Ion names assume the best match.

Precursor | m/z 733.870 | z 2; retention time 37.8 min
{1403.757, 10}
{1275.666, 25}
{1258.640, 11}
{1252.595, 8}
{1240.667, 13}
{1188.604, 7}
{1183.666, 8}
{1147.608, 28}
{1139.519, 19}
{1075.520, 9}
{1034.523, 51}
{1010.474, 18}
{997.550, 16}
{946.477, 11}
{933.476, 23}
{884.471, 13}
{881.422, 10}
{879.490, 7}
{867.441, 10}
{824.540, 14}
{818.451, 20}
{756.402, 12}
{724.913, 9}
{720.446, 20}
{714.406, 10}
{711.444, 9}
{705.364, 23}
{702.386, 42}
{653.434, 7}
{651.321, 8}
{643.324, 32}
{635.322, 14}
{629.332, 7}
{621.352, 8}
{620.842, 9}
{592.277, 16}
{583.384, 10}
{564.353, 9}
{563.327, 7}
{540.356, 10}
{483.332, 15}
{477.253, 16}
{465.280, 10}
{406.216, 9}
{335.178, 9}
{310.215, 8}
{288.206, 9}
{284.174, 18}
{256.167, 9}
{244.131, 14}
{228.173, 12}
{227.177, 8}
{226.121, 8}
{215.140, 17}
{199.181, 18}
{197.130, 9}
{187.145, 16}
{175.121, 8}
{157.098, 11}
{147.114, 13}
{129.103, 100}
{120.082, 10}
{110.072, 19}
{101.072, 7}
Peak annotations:
m/z 175.12: y1
m/z 187.15: a2
m/z 197.13: b2-H2O
m/z 215.14: b2
m/z 310.22: b3-H2O
m/z 635.32: y5
m/z 881.42: y7
m/z 933.48: b8
m/z 946.48: y8-CH4SO
m/z 1010.47: y8
m/z 1075.52: y9-CH4SO
m/z 1139.52: y9
m/z 1188.60: y10-CH4SO
m/z 1252.60: y10
Proposed sequence: ITLEEM(+15.99)VTEMVR (prob. 75%) / ITLEEMVTEM(+15.99)VR (prob. 20%)
These differ only in where the modification sits.
Protein: GDP-mannose 4,6-dehydratase (gmd, A0A4P6HLG2)
Position in protein: 328-339
Precursor neutral mass: 1465.725 Da

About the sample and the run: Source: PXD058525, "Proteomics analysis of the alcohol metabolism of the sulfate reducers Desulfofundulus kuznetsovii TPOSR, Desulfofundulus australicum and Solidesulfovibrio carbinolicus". Experimental condition: material: cells; genotype: wild type; treatment: electron donor: methanol; dose: 20 mM; medium: sulfate basal medium with cobalt and vitamin B12; time: mid-exponential phase. Protein cleavage by trypsin. Mass spectrometer: Orbitrap Exploris 480. Fragmentation method: HCD.